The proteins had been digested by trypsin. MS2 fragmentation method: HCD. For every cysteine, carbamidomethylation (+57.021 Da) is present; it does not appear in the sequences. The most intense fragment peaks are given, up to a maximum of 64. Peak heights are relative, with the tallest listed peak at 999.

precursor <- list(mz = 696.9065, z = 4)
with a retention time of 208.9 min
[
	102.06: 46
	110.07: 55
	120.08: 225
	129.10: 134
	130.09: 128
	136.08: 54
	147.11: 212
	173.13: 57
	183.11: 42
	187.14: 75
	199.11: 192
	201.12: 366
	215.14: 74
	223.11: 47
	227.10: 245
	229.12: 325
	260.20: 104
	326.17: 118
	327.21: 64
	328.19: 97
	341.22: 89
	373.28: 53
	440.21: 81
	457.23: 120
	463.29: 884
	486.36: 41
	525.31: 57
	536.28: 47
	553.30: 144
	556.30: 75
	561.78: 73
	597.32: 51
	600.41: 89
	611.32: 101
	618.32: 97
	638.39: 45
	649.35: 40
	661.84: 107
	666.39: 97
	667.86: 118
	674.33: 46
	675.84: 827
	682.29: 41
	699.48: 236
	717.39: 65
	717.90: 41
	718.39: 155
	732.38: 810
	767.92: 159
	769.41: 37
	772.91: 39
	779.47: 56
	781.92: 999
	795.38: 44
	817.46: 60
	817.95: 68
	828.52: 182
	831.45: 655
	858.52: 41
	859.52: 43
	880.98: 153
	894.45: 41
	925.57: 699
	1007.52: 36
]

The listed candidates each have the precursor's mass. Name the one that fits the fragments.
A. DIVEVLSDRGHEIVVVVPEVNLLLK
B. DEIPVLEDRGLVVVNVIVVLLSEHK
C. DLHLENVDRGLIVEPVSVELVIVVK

A.

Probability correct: 99%
Interpreted peaks: 102.06 = imm. E | 110.07 = imm. H | 129.10 = y1-H2O | 130.09 = y1-NH3 | 147.11 = y1 | 187.14 = y3 2+ | 199.11 = int PE-CO | 201.12 = a2 | 227.10 = int PE | 229.12 = b2 | 260.20 = y2 | 326.17 = int VPE | 327.21 = int VNL | 328.19 = b3 | 341.22 = int NLL | 373.28 = y3 | 440.21 = int PEVN | 457.23 = b4 | 463.29 = y8 2+ | 486.36 = y4 | 553.30 = int PEVNL | 556.30 = b5 | 600.41 = y5 | 611.32 = b11 2+ | 666.39 = int PEVNLL | 675.84 = b12 2+ | 699.48 = y6 | 732.38 = b13 2+ | 772.91 = b14-H2O 2+ | 781.92 = b14 2+ | 828.52 = y7 | 831.45 = b15 2+ | 880.98 = b16 2+ | 925.57 = y8